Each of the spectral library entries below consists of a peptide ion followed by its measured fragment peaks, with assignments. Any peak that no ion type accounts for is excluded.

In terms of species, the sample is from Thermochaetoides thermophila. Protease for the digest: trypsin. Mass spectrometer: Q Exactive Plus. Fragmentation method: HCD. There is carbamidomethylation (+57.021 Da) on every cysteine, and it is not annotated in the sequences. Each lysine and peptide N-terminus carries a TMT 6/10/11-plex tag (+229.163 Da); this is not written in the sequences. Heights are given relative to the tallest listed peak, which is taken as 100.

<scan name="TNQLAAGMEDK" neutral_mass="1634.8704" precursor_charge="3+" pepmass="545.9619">
<mz_array>104.053 161.074 189.069 200.102 230.169 233.094 261.089 301.670 331.217 376.274 445.259 491.301 539.957 573.318 602.333 620.344 658.409 686.402 729.446 751.384 757.439 808.406 828.477 879.442 885.497 950.479 1016.536</mz_array>
<intensity_array>5 7 5 3 20 4 4 3 3 43 13 50 4 100 10 67 7 37 3 15 38 38 18 26 48 13 3</intensity_array>
<assignment>"M immonium" "internal GM-CO" "internal GM" "internal AAG" "intact tag" "internal ME-CO" "internal ME" "y3-H2O^2" "b1" "y1" "b2" "y2" "precursor-H2O^3" "b3" "y3-H2O" "y3" "a4" "b4" "a5" "y4" "b5" "y5" "b6" "y6" "b7" "y7" "b8"</assignment>
</scan>
Reliability: high, 99%

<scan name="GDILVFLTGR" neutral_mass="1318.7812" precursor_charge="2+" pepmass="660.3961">
<mz_array>112.087 120.080 158.092 175.118 215.113 215.138 230.170 232.140 261.159 287.191 316.160 333.188 402.217 429.243 446.271 487.305 515.301 576.312 593.339 600.391 628.386 651.392 692.407 699.458 727.453 805.492 846.525 874.522 918.576 987.605 1016.580 1033.601 1088.653</mz_array>
<intensity_array>6 32 12 28 10 4 31 8 4 6 21 6 61 6 8 6 26 5 15 5 64 18 18 7 100 22 6 70 60 25 4 10 7</intensity_array>
<assignment>"R-NH3 immonium" "F immonium" "y1-NH3" "y1" "y2-NH3" "internal LT" "intact tag" "y2" "internal FL" "b1" "y3-NH3" "y3" "b2" "y4-NH3" "y4" "a3" "b3" "y5-NH3" "y5" "a4" "b4" "precursor-H2O^2" "y6" "a5" "b5" "y7" "a6" "b6" "y8" "b7" "y9-NH3" "y9" "b8"</assignment>
</scan>
Reliability: high, 99%

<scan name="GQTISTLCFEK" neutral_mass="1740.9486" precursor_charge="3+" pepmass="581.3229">
<mz_array>120.080 133.043 230.170 376.275 406.711 415.249 487.306 498.286 505.317 516.297 601.387 629.381 652.386 698.403 716.413 789.466 799.450 812.416 817.461 902.550 912.535 925.500 930.544 1090.573 1113.578</mz_array>
<intensity_array>23 20 27 69 7 11 11 12 88 61 9 44 100 25 35 10 59 95 58 5 9 11 23 7 6</intensity_array>
<assignment>"F immonium" "C(cam) immonium" "intact tag" "y1" "y4^2" "b2" "y2-H2O" "b3-H2O" "y2" "b3" "a4" "b4" "y3" "b5-H2O" "b5" "a6" "b6-H2O" "y4" "b6" "a7" "b7-H2O" "y5" "b7" "b8" "y7"</assignment>
</scan>
Reliability: high, 99%

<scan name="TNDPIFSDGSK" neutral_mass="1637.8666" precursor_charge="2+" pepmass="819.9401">
<mz_array>230.170 303.222 331.217 376.274 417.265 445.260 463.307 520.328 542.277 543.258 560.286 635.354 657.339 722.388 742.432 770.423 810.935 811.433 869.455 889.497 917.492 982.541 1004.526 1061.581 1079.591 1119.549 1194.616 1263.606 1308.663</mz_array>
<intensity_array>24 3 7 11 1 6 3 37 2 2 100 6 3 14 3 8 11 12 17 3 6 4 2 4 71 18 4 2 4</intensity_array>
<assignment>"intact tag" "a1" "b1" "y1" "a2" "b2" "y2" "y3" "b3-H2O" "b3-NH3" "b3" "y4" "b4" "y5" "a5" "b5" "precursor-H2O^2" "precursor-NH3^2" "y6" "a6" "b6" "y7" "b7" "y8-H2O" "y8" "b8" "y9" "b10" "y10"</assignment>
</scan>
Reliability: high, 99%

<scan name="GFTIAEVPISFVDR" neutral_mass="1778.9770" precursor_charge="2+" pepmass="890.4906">
<mz_array>120.080 158.092 175.118 183.149 211.144 230.170 259.196 273.119 280.165 287.190 290.146 298.175 406.265 434.259 507.312 535.306 620.399 623.313 648.391 719.429 816.424 820.475 833.450 848.470 881.492 881.990 919.541 932.518 947.538 1061.563 1132.595 1157.676 1245.679 1346.728 1493.789 1494.800 1605.861</mz_array>
<intensity_array>23 7 71 9 6 64 5 10 9 21 6 12 16 27 11 48 12 7 34 35 10 9 55 100 21 25 9 37 87 22 49 7 29 22 7 7 11</intensity_array>
<assignment>"F immonium" "y1-NH3" "y1" "internal PI-CO" "internal PI" "intact tag" "a1" "y2-NH3" "internal PIS-H2O" "b1" "y2" "internal PIS" "a2" "b2" "a3" "b3" "a4" "y5" "b4" "b5" "y7-NH3" "a6" "y7" "b6" "precursor-H2O^2" "precursor-H2O^2 M+1" "a7" "y8" "b7" "y9" "y10" "b9" "y11" "y12" "y13" "y13 M+1" "b13"</assignment>
</scan>
Reliability: high, 99%